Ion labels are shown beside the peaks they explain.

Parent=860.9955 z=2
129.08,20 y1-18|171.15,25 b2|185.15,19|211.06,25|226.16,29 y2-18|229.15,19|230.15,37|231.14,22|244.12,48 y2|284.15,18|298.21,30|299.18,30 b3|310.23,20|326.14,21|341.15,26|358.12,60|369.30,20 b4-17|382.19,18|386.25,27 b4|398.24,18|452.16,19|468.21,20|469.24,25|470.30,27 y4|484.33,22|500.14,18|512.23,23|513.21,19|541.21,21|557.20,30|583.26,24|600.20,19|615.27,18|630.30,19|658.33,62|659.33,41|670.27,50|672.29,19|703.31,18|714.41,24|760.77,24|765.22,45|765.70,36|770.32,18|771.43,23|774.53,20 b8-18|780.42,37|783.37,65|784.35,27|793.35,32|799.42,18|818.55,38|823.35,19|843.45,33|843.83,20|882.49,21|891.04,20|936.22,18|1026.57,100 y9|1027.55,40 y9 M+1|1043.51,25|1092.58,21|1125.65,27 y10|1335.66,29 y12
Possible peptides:
1. VAQSPIVPTTQEIIPK (very likely, 90%)
Precursor error: -0.4 ppm | Matched intensity: 25% | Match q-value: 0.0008 | Species: Trichodesmium erythraeum | Order not fixed by the main ion series: V1-A2, P5-I6, P8-E12, P15-K16

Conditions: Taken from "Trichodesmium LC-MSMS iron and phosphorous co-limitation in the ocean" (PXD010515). The sample comes from Trichodesmium erythraeum IMS101. Experimental condition: strain: IMS101. enzyme=trypsin. Instrument = Orbitrap Fusion. Fragment m/z values are accurate only to about 0.5.